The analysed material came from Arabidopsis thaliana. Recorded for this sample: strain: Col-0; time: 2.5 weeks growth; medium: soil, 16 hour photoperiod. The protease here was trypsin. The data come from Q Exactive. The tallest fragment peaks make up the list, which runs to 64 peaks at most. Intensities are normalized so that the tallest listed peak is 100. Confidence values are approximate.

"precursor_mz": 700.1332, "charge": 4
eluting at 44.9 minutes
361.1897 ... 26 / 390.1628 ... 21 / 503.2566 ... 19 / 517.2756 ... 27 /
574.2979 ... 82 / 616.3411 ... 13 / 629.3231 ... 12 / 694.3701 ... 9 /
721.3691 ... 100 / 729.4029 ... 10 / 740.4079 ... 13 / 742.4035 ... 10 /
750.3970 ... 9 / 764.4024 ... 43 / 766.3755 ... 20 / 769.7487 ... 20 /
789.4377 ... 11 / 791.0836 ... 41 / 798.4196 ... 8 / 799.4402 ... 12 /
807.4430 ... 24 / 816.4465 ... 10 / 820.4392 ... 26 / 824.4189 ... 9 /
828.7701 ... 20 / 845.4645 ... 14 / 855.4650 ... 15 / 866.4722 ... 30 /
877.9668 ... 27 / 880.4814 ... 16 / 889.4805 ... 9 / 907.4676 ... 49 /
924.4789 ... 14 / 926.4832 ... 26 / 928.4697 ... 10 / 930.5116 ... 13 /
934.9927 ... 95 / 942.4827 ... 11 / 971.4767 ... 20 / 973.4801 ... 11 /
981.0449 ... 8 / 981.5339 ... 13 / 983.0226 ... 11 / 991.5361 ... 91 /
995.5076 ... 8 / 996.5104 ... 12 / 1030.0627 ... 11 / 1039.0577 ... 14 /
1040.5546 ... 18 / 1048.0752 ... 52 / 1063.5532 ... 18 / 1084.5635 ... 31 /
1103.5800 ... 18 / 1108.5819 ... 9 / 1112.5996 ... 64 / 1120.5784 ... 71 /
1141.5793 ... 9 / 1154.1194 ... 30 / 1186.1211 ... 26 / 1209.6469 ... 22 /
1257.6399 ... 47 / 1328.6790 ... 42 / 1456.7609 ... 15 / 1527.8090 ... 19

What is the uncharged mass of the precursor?
Evaluating 4 × (m/z − 1.00728) gives 2796.504 Da.

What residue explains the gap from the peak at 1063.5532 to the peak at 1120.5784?
With a residue mass of 57.0215, glycine (G) matches the gap of 57.0252.

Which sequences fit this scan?
TVLIM[Oxidation]ELINNIAKAHGGVSVFGGVGER (0.99)

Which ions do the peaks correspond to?
y7 721.3691; y19++ 934.9927; y20++ 991.5361; y6 574.2979; y12 1120.5784; b21++ 1112.5996; y21++ 1048.0752; y9 907.4676; y13 1257.6399; y16++ 764.4024; y14 1328.6790; y23+++ 791.0836; y25+++ 866.4722; y23-CH4SO++ 1154.1194; y18++ 877.9668; y5 517.2756; y8 820.4392; y19-NH3++ 926.4832; y3 361.1897; y23++ 1186.1211; y24+++ 828.7701; internal-LIM[Oxidation]E 503.2566; y16 1527.8090; y11 1063.5532; y22-H2O++ 1103.5800; y15 1456.7609; y13++ 629.3231; y20-NH3++ 983.0226; b20-H2O++ 1030.0627; b7 816.4465; b19-NH3++ 981.0449

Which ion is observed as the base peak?
m/z 721.3691 corresponds to y7, i.e. the last 7 residues (FGGVGER), charge 1+.

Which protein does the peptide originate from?
ATP synthase subunit beta, chloroplastic (atpB, P19366), residues 179 to 205.